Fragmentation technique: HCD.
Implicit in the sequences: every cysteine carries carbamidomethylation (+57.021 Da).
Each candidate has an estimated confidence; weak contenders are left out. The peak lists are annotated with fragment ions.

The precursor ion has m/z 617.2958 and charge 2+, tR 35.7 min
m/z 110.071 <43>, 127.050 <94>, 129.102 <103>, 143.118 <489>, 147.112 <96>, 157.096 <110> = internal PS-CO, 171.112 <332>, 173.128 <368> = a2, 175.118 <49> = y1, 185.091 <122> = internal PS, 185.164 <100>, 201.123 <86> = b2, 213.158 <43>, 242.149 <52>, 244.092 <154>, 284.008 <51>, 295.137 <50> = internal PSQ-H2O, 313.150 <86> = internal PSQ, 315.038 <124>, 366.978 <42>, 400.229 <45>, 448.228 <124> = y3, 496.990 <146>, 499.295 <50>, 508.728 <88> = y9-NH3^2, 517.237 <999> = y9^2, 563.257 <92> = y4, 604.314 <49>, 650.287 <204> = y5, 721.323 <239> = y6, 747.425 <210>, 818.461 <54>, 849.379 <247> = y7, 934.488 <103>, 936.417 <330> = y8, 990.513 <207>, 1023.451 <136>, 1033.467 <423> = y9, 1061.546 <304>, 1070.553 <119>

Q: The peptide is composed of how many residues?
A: Residue count: 11.

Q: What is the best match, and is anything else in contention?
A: SLPSQASDWSR (prob. 0.99)

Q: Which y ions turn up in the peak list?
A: y1, y3, y4, y5, y6, y7, y8 and y9.

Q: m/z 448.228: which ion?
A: Identity of m/z 448.228: y3 - the last 3 residues (WSR), charge 1+.

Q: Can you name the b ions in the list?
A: b2.